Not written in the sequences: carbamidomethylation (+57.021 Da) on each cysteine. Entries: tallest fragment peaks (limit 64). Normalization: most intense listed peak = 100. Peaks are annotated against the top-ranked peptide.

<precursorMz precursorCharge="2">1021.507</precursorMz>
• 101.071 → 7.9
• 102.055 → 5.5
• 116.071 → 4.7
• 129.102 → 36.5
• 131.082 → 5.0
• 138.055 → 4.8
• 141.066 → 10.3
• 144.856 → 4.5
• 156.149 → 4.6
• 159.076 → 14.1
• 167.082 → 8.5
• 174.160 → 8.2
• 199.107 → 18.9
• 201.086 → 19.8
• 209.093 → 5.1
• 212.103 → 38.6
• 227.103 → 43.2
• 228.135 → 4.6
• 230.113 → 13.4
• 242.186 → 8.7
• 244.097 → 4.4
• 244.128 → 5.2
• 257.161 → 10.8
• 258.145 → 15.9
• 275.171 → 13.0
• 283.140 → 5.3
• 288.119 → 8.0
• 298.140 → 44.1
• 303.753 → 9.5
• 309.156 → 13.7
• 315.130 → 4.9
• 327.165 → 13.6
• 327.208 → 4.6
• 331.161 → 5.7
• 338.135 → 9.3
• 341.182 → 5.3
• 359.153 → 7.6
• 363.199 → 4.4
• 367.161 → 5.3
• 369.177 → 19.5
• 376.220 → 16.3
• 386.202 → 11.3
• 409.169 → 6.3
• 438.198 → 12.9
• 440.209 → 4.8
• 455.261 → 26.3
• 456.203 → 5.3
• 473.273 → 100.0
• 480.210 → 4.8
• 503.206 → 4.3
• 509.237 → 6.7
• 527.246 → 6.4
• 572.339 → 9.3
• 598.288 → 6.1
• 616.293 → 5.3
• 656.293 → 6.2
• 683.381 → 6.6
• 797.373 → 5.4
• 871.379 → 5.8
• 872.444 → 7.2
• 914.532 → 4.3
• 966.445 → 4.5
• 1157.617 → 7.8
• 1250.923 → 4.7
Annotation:
473.273 → y4
298.140 → AEP internal
227.103 → EP internal
212.103 → b3-H2O
129.102 → y1-H2O
455.261 → y4-H2O
201.086 → AE internal
369.177 → PEAA internal
199.107 → PT internal
376.220 → y3
258.145 → y2-NH3
159.076 → b2
309.156 → PTQ-H2O internal
327.165 → PTQ internal
230.113 → b3
275.171 → y2
438.198 → b5-H2O
257.161 → y2-H2O
141.066 → b2-H2O
572.339 → y5
288.119 → SAE internal
101.071 → immonium Q
1157.617 → y10
359.153 → b4
683.381 → y6-NH3
527.246 → PEAASA internal
656.293 → b7
331.161 → a4
102.055 → immonium E
456.203 → b5
209.093 → EP-H2O internal
131.082 → a2
315.130 → AQD internal
228.135 → QV internal
914.532 → y8
Plausible peptides:
1) ASAEPEAASAQDTLQVPTQK [98%]
Monoisotopic mass: 2040.9964 Da | Matched intensity: 77% | Backbone bonds with an ion: 11 of 19 | Protein's organism: Drosophila melanogaster | Residues whose order the peaks leave open: A1-S2, E6-A7, A8-A10, Q11-D12, T13-Q15, Q19-K20

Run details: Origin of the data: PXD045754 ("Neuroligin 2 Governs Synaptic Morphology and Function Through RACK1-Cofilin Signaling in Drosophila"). Source organism: Drosophila melanogaster. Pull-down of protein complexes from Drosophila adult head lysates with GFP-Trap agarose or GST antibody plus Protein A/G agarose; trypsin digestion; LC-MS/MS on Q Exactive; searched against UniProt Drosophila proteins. Recorded for this sample: extract: affinity pull-down. Enzymatic digestion was performed using trypsin. Spectra from Q Exactive, fragmentation method HCD.